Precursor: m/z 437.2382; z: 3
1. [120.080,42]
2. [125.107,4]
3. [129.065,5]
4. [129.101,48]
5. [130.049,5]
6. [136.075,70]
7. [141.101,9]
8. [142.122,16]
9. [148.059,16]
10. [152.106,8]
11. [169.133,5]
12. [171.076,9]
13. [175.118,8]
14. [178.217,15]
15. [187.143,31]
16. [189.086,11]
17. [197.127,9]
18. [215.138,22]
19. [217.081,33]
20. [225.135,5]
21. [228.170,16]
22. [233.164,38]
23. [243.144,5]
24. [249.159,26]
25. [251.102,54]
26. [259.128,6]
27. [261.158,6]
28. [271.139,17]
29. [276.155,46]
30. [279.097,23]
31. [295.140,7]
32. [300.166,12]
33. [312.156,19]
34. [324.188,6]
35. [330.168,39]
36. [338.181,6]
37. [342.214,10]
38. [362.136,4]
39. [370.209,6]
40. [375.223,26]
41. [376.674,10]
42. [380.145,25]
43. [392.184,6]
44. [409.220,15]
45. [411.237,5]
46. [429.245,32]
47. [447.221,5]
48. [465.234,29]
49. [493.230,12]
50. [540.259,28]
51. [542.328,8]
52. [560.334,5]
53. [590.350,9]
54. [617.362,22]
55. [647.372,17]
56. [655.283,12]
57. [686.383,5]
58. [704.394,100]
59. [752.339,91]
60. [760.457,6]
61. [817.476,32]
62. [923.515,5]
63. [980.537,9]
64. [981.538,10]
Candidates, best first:
  LTDYISK[+114.0429]VKE (prob. 0.99)
Mods: a diglycine remnant of ubiquitin on K7
Monoisotopic mass: 1308.6925 Da
Precursor mass error: +0.2 ppm
Matched intensity: 47%
From protein: PRA1 family protein 3 (ARL6IP5, O75915)
Neutral mass: 1308.693 Da
Order taken from the database: L1-T2
Explained peaks:
* 148.059 = y(1)
* 276.155 = y(2)
* 375.223 = y(3)
* 617.362 = y(4)
* 704.394 = y(5)
* 817.476 = y(6)
* 980.537 = y(7)
* 215.138 = b(2)
* 330.168 = b(3)
* 493.230 = b(4)
* 130.049 = y(1)-H2O
* 259.128 = y(2)-NH3
* 686.383 = y(5)-H2O
* 197.127 = b(2)-H2O
* 312.156 = b(3)-H2O
* 187.143 = a(2)
* 465.234 = a(4)
* 362.136 = TDY-H2O internal
* 380.145 = TDY internal
* 411.237 = SK[+114.0429]V-H2O internal
* 429.245 = SK[+114.0429]V internal
* 542.328 = ISK[+114.0429]V internal
* 136.075 = Imm-Y
* 981.538 = y(7) isotope

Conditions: The sample was sourced from Homo sapiens. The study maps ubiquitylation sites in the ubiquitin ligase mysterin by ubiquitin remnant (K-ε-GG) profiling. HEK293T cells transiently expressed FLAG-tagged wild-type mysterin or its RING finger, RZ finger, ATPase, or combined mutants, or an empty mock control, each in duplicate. Enzymatic digestion was performed using trypsin. Measured on Orbitrap Fusion Lumos (HCD).